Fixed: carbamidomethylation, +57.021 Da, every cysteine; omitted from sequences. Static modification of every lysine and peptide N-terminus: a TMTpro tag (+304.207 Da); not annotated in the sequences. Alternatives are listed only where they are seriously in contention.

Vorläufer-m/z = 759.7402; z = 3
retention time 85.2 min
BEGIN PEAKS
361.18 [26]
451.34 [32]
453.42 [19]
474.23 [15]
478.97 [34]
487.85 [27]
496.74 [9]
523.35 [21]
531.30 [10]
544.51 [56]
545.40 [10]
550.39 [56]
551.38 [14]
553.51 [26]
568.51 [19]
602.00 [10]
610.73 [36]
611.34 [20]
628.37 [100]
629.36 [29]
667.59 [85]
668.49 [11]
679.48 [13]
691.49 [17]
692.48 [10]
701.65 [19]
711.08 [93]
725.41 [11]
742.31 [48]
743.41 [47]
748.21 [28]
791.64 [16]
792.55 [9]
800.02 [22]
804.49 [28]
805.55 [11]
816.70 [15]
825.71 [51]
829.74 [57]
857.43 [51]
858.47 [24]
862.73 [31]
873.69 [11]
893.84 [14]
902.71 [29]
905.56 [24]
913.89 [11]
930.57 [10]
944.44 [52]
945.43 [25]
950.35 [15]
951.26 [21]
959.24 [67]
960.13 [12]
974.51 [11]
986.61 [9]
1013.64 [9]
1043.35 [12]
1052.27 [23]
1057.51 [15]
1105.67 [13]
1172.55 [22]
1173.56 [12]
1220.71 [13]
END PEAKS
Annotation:
361.18 → y3 +GER
474.23 → y4 +L
531.30 → y5 +G
628.37 → y6 +P
742.31 → y7 +N
857.43 → y8 +D
944.44 → y9 +S
1057.51 → y10 +L
1172.55 → y11 +D
829.74 → y16^2
523.35 → b2 +AF
691.49 → b4 +PA
804.49 → b5 +L
905.56 → b6 +T
1105.67 → b8 +SL
1220.71 → b9 +D
610.73 → b9^2
667.59 → b10^2 +L
711.08 → b11^2 +S
825.71 → b13^2 +DN
902.71 → b15^2 +PG
959.24 → b16^2 +L
1052.27 → b18^2 +GE
725.41 → y7-NH3
602.00 → b9-H2O^2
629.36 → y6+i
692.48 → b4+i
805.55 → b5+i
858.47 → y8+i
945.43 → y9+i
1173.56 → y11+i
First choice: AFPALTSLDLSDNPGLGER
Match confidence: almost certain, 99%
Also possible: none
Error: +0.6 ppm
Share of listed intensity explained: 61%
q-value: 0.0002
Protein match: Monocyte differentiation antigen CD14 (CD14, P08571)
Location: 192-210
Measured neutral mass: 2276.199 Da

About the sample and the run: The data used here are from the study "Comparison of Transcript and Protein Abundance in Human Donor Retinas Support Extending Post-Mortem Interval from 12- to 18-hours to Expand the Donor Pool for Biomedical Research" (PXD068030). Sample from Homo sapiens. The sample: material: retina (macular punch inferior to fovea); mixed in multiplex: post-mortem interval 12 h and 18 h, 7 donors; fraction: high pH fraction 27% acetonitrile. Peptides were generated by digestion with trypsin. The spectra come from Orbitrap Eclipse, and fragmentation was by CID. Fragment masses are of low resolution, good to about 0.5 m/z.